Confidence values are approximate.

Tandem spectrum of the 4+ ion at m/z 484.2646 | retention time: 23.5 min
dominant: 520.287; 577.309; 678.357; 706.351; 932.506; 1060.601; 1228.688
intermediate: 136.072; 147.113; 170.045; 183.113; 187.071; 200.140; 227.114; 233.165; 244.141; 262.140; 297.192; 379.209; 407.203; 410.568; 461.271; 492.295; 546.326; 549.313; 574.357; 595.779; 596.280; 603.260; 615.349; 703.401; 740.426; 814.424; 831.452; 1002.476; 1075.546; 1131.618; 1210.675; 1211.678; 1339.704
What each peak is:
m/z 147.113: y1
m/z 461.271: y4
m/z 574.357: y5
m/z 703.401: y6
m/z 831.452: y7
m/z 932.506: y8
m/z 1060.601: y9
m/z 1228.688: y11
m/z 244.141: b2
m/z 407.203: b3
m/z 520.287: b4
m/z 577.309: b5
m/z 706.351: b6
m/z 814.424: y7-NH3
m/z 1210.675: y11-H2O
m/z 227.114: b2-NH3
m/z 379.209: a3
m/z 492.295: a4
m/z 549.313: a5
m/z 678.357: a6
m/z 187.071: internal GE
m/z 200.140: internal AK
m/z 297.192: internal PAK
m/z 1211.678: y11-H2O 13C
Proposed peptides:
#1 SRYLGEPAKTQEISNLK	99%
Monoisotopic mass: 1933.0269 Da; Precursor error: +1.2 ppm; Share of listed intensity explained: 77%; Bonds covered: 12 of 16; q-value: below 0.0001; Species: Sordaria macrospora

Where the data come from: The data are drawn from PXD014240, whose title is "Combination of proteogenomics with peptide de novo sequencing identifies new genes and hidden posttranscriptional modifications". Sample from Sordaria macrospora. Recorded for this sample: strain: R19027 (wild type); genotype: wild type; genome: PRJNA391581; material: mycelium; time: 7 days; medium: BMM liquid medium; method: trypsin digestion, pH 8. The protease here was trypsin.